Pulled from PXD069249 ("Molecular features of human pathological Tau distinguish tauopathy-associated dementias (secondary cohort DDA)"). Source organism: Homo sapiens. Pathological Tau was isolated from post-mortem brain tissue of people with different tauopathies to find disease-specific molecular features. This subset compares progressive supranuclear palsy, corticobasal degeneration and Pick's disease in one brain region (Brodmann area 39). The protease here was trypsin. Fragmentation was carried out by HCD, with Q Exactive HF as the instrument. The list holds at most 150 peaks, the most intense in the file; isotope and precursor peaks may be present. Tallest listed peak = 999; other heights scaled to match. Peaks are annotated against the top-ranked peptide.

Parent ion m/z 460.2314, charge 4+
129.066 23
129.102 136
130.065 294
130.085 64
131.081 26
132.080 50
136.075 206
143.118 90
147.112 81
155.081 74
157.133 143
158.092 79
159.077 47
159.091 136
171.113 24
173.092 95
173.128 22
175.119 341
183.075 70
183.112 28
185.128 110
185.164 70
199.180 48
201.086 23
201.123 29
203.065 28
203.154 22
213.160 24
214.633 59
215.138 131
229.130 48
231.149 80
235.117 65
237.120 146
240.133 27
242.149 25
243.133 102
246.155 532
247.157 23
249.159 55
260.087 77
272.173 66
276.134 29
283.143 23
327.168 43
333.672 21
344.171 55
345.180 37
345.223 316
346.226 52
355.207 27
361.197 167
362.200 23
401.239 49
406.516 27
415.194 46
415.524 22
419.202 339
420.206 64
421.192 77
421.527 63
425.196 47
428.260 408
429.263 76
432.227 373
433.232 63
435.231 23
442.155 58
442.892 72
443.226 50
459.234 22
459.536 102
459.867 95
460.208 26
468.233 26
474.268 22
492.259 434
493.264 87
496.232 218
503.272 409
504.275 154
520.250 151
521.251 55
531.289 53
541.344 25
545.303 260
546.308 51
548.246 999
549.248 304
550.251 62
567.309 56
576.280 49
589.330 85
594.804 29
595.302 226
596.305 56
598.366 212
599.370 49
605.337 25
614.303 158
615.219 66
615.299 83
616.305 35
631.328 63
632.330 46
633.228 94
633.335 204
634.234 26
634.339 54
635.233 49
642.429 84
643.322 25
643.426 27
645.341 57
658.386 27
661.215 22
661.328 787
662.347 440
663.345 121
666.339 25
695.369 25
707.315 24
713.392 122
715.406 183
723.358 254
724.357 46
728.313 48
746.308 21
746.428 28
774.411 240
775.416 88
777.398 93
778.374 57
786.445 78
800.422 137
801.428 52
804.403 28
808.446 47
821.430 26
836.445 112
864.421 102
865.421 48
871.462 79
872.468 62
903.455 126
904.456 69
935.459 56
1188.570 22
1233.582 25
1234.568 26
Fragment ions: 158.092 [y1-NH3], 175.119 [y1], 229.130 [y2-NH3], 246.155 [y2], 247.157 [y2 M+1], 260.087 [SDG internal], 345.223 [y3], 346.226 [y3 M+1], 419.202 [b3], 420.206 [b3 M+1], 428.260 [y4-CH4SO], 429.263 [y4-CH4SO M+1], 468.233 [y9++], 492.259 [y4], 493.264 [y4 M+1], 520.250 [a4], 521.251 [a4 M+1], 541.344 [y5-CH4SO], 548.246 [b4], 549.248 [b4 M+1], 550.251 [b4 M+2], 598.366 [y6-CH4SO], 599.370 [y6-CH4SO M+1], 605.337 [y5], 633.335 [a5], 634.339 [a5 M+1], 643.322 [b5-H2O], 645.341 [y6-NH3], 661.328 [b5], 713.392 [y7-CH4SO], 774.411 [b6], 775.416 [b6 M+1], 800.422 [y8-CH4SO], 801.428 [y8-CH4SO M+1], 864.421 [y8], 865.421 [y8 M+1], 871.462 [y9-CH4SO], 872.468 [y9-CH4SO M+1], 903.455 [b7], 904.456 [b7 M+1], 935.459 [y9], 1233.582 [b11]
Suggested sequence: RFDEILEASDGIM[Oxidation]VAR
Conf.: firm, 99%
Also possible: none
PTMs: oxidation on M13; Elemental formula: C78H128N22O27S; Share of listed intensity explained: 46%; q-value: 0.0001; Measured neutral mass: 1836.896 Da; Order taken from the database: R1-D3, S9-G11
Probably co-isolated: HVGMAVAGLLADAR (3+), giving 425.196 [b4], 496.232 [b5], 545.303 [y5], 595.302 [b6], 658.386 [y6], 666.339 [b7], 715.406 [y7], 723.358 [b8], 786.445 [y8], 836.445 [b9]